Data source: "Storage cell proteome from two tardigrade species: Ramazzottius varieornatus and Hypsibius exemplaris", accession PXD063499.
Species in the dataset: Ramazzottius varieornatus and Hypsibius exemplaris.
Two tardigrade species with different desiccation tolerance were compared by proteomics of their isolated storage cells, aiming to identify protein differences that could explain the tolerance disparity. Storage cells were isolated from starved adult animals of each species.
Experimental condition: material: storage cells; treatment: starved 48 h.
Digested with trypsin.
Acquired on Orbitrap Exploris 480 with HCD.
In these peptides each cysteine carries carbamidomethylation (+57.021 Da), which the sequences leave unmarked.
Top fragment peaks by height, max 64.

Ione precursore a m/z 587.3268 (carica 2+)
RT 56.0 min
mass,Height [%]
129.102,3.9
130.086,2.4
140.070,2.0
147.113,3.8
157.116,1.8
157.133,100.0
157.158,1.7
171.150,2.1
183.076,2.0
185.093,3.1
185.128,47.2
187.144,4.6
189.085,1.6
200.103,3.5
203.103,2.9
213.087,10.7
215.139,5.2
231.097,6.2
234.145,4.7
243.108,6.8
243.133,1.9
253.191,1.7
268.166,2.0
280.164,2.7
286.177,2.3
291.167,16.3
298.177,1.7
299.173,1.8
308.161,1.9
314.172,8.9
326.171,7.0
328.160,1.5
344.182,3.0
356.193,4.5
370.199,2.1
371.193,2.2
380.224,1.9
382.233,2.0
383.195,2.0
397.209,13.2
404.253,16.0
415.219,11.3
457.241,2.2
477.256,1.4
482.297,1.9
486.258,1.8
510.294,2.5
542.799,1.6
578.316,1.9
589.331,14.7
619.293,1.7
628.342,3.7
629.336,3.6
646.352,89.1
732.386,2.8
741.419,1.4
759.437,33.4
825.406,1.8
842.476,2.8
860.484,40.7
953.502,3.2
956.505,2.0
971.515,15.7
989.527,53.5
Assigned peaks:
y1: 147.113
y2: 234.145
y3: 291.167
y4: 404.253
y6: 589.331
y7: 646.352
y8: 759.437
y8++: 380.224
y9: 860.484
y10: 989.527
b2: 185.128
b3: 314.172
b4: 415.219
y1-H2O: 129.102
y1-NH3: 130.086
y7-H2O: 628.342
y8-H2O: 741.419
y9-H2O: 842.476
y10-H2O: 971.515
y10-H2O++: 486.258
y11-H2O++: 542.799
b4-H2O: 397.209
b5-H2O: 510.294
a2: 157.133
a3: 286.177
TL-CO internal: 187.144
ET-CO internal: 203.103
ET-H2O internal: 213.087
TL internal: 215.139
ET internal: 231.097
GGQ internal: 243.108
IE internal: 243.133
GQL internal: 299.173
IET-H2O internal: 326.171
IET internal: 344.182
LGGQ internal: 356.193
Suggested sequence: AIETLGGQLGSK (99%)
Formula: C50H88N14O18
Error: -0.9 ppm
Explained intensity: 90%
Backbone bonds with an ion: 9 of 11
Protein: fumarate hydratase (RvY_15938-1, A0A1D1VWP0)
Residues: 155-166
Measured neutral mass: 1172.639 Da